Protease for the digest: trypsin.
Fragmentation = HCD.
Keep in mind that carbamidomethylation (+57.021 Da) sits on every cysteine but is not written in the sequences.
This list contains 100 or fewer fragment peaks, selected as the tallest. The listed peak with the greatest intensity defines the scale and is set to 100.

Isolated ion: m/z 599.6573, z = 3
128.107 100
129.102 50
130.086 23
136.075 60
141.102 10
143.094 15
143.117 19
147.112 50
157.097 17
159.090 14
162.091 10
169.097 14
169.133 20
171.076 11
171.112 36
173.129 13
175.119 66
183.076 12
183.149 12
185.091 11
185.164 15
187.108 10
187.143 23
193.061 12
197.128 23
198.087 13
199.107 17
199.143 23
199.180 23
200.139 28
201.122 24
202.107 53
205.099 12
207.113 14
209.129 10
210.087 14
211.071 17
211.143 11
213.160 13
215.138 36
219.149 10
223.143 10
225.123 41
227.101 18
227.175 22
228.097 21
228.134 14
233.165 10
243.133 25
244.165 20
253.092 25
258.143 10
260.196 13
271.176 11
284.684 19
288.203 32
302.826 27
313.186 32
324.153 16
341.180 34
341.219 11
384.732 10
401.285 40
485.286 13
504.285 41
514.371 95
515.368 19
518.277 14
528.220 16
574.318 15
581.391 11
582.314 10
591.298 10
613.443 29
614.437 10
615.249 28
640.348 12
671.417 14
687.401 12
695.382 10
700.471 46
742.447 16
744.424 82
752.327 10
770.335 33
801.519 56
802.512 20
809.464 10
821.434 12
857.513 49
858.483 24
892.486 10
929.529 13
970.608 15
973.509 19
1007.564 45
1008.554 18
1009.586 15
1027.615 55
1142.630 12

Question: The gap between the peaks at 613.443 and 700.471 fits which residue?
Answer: The gap comes to 87.028. The residue that fits is serine (S), residue mass 87.032.

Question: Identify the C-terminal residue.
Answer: The residue is arginine (R).

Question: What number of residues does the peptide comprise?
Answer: Number of residues: 15.

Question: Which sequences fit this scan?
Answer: [Acetyl]-LSFQHDPETSVLILR - 90%

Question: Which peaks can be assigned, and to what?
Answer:
  128.11 a1
  175.12 y1
  215.14 a2
  225.12 b2-H2O
  243.13 b2
  271.18 y2-NH3
  288.20 y2
  401.29 y3
  514.37 y4
  528.22 int. FQHD
  613.44 y5
  640.35 y11++
  695.38 y12-H2O++
  700.47 y6
  801.52 y7
  821.43 y14++
  1027.62 y9